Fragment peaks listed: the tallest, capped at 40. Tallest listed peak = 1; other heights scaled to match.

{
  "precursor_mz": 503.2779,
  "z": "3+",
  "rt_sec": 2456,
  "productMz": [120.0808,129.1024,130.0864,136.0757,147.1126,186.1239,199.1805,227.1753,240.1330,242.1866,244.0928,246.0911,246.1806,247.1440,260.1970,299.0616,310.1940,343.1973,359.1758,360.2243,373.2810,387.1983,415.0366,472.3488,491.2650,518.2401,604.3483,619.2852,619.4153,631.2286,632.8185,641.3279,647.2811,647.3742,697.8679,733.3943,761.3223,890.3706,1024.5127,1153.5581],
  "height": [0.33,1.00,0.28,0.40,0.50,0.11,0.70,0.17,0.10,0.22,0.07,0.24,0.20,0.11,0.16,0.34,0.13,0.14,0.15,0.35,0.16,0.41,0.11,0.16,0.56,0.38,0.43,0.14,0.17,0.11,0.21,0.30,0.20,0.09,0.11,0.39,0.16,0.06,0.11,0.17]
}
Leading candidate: LLKEYQELMNVK [99%]
Chemical formula: C68H114N16O20S
Calculated monoisotopic mass: 1506.8116 Da
Precursor error: +0.2 ppm
Matched intensity: 66%
Bond coverage: 11 of 11
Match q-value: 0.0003
Observed mass: 1506.812 Da
Residues whose order the peaks leave open: none
Peak annotations:
129.1024  y1-H2O+
199.1805  a2+
491.2650  y4+
147.1126  y1+
604.3483  y5+
136.0757  Y immonium
733.3943  y6+
360.2243  y3+
641.3279  y10++
130.0864  y1-NH3+
246.0911  int. MN
242.1866  int. LK
632.8185  y10-NH3++
246.1806  y2+
227.1753  b2+
1153.5581  y9+
359.1758  int. LMN
343.1973  y3-NH3+
697.8679  y11++
1024.5127  y8+
647.3742  b5+

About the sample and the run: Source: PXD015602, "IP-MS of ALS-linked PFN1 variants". In terms of species, the sample is from Homo sapiens. Sample conditions: extract: immunoprecipitation of PFN1. Proteolysis was carried out with trypsin. Fragment spectra were generated by HCD and measured on Q Exactive.